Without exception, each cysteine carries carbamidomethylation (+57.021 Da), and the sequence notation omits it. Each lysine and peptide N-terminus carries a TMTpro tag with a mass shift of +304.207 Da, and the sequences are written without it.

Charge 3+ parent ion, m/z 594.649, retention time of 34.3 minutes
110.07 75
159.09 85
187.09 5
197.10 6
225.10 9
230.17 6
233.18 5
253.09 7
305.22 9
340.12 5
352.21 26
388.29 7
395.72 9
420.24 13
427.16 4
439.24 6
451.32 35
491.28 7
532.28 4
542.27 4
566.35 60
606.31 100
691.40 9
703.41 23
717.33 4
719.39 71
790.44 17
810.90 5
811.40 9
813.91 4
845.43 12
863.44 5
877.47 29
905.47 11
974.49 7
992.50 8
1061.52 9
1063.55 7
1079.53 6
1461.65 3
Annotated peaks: 451.32: y1, 566.35: y2, 703.41: y3, 352.21: y3++, 790.44: y4, 395.72: y4++, 877.47: y5, 439.24: y5++, 1063.55: y6, 532.28: y6++, 420.24: b1, 491.28: b2, 606.31: b3, 719.39: b4, 905.47: b5, 992.50: b6, 1079.53: b7, 974.49: b6-H2O, 1061.52: b7-H2O, 691.40: a4, 197.10: internal-SH-CO, 225.10: internal-SH, 253.09: internal-HD, 340.12: internal-SHD, 427.16: internal-SSHD, 110.07: immonium H, 159.09: immonium W, 305.22: intact tag
Best hit: DADLWSSHDK, firm
PTMs: only the fixed ones
Elemental formula: C66[13C]14H122N16[15N]4O25
Cleavages seen: 9 of 9
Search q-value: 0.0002
Observed mass: 1780.925 Da
Order not fixed by the main ion series: none

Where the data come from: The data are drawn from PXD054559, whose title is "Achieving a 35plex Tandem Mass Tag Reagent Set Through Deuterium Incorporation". The sample was prepared from Homo sapiens. Conditions of this sample: material: cells. Cleavage enzyme: trypsin. The peptide ions were fragmented by HCD.